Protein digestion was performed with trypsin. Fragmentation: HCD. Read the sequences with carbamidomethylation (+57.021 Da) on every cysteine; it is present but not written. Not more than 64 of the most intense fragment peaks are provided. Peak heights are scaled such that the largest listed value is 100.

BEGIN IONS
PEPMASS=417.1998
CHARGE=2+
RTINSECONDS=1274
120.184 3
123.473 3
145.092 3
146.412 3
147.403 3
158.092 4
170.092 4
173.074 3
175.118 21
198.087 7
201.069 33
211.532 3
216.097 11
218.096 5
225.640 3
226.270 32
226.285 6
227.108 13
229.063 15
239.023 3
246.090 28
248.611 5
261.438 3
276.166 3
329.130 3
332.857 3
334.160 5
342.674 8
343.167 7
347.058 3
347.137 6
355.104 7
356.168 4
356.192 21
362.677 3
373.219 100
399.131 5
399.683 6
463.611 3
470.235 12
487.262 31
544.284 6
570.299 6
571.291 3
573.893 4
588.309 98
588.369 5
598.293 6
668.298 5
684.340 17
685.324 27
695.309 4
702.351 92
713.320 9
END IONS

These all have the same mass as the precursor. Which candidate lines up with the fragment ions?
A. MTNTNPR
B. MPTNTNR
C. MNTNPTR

C = MNTNPTR.

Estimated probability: 0.99
Fragment ions:
* 373.219 = y3
* 588.309 = y5
* 702.351 = y6
* 487.262 = y4
* 246.090 = b2
* 685.324 = y6-NH3
* 356.192 = y3-NH3
* 175.118 = y1
* 684.340 = y6-H2O
* 229.063 = b2-NH3
* 470.235 = y4-NH3
* 216.097 = NT internal
* 342.674 = y6-H2O 2+
* 343.167 = y6-NH3 2+
* 198.087 = NT-H2O internal
* 570.299 = y5-H2O
* 347.137 = b3
* 218.096 = a2
* 158.092 = y1-NH3
* 329.130 = b3-H2O
* 276.166 = y2